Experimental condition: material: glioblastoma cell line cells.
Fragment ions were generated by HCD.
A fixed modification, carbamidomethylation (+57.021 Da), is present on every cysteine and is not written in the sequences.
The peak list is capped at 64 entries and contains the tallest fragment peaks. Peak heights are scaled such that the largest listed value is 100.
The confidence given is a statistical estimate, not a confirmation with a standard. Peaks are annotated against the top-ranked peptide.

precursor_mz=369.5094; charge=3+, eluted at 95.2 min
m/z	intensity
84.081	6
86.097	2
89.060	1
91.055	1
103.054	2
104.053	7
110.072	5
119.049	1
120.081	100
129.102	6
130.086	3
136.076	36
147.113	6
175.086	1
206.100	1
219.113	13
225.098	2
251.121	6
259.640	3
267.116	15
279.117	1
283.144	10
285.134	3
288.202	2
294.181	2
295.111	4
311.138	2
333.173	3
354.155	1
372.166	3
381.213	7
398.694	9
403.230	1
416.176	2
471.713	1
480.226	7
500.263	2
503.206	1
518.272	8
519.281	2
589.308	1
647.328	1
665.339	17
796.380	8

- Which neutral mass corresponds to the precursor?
  First m/z − 1.00728, then × 3: 1105.506 Da.

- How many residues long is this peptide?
  A total of 8 residues.

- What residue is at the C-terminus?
  K = lysine.

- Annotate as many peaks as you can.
  147.11 = y(1) | 294.18 = y(2) | 381.21 = y(3) | 518.27 = y(4) | 259.64 = y(4)²⁺ | 665.34 = y(5) | 333.17 = y(5)²⁺ | 796.38 = y(6) | 398.69 = y(6)²⁺ | 480.23 = y(7)²⁺ | 311.14 = b(2) | 129.10 = y(1)-H2O | 130.09 = y(1)-NH3 | 500.26 = y(4)-H2O | 647.33 = y(5)-H2O | 471.71 = y(7)-NH3²⁺ | 283.14 = a(2) | 225.10 = int. HS | 251.12 = int. MF-CO | 267.12 = int. YM-CO | 279.12 = int. MF | 285.13 = int. FH | 295.11 = int. YM | 354.16 = int. FHS-H2O | 372.17 = int. FHS | 416.18 = int. MFH | 503.21 = int. MFHS | 84.08 = immonium K-NH3 | 104.05 = immonium M | 110.07 = immonium H | 120.08 = immonium F | 136.08 = immonium Y

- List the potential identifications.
  FYMFHSFK [0.99]

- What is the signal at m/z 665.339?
  The ion y(5) accounts for m/z 665.339: the last 5 residues (FHSFK), charge 1+.

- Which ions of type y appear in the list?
  y1, y2, y3, y4, y5, y6 and y7.

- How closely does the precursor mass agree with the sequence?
  Calculated m/z: 369.5091; error: +0.8 ppm.